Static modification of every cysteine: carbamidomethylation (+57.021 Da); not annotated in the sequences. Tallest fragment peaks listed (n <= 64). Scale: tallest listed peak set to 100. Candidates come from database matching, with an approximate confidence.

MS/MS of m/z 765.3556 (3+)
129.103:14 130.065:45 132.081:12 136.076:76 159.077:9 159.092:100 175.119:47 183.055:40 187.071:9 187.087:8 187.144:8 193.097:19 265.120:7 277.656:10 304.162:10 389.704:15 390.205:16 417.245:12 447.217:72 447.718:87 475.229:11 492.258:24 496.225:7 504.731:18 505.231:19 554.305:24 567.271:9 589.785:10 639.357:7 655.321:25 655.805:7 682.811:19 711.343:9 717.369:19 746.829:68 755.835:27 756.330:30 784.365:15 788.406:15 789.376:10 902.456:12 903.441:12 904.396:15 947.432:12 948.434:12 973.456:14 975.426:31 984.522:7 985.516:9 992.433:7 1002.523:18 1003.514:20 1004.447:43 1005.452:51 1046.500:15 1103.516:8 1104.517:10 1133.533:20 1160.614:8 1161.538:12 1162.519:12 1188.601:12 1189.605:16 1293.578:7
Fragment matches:
y1 +R: 175.12
y2 +E: 304.16
y3 +I: 417.25
y4 +H: 554.31
y4²⁺: 277.66
y5 +Y: 717.37
y6 +A: 788.41
y7 +N: 902.46
y9 +GS: 1046.50
y10 +S: 1133.53
y10²⁺: 567.27
b2 +GE: 187.07
b7: 904.40
b8 +A: 975.43
a2: 159.08
a8: 947.43
Imm-Y: 136.08
Imm-W: 159.09
a8 M+1: 948.43
Peptide matches:
- GEYPRWDAWSGSNAYHIER - 0.99
Theoretical neutral mass: 2293.0301 Da
Error: +6.5 ppm
Share of listed intensity explained: 33%
Bond coverage: 12 of 18
Protein match: Beta-crystallin A3 (CRYBA1, P05813)
Location: 91-109
Taxon: Homo sapiens

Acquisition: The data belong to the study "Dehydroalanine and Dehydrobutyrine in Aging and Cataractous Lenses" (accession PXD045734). Taxon: Homo sapiens. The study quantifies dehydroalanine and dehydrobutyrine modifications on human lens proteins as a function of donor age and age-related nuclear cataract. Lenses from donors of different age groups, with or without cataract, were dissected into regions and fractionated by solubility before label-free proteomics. Conditions of this sample: material: lens fiber cells; extract: urea-soluble fraction; lens region: inner nucleus. Digestion: trypsin. Instrument = Q Exactive; fragmentation = HCD.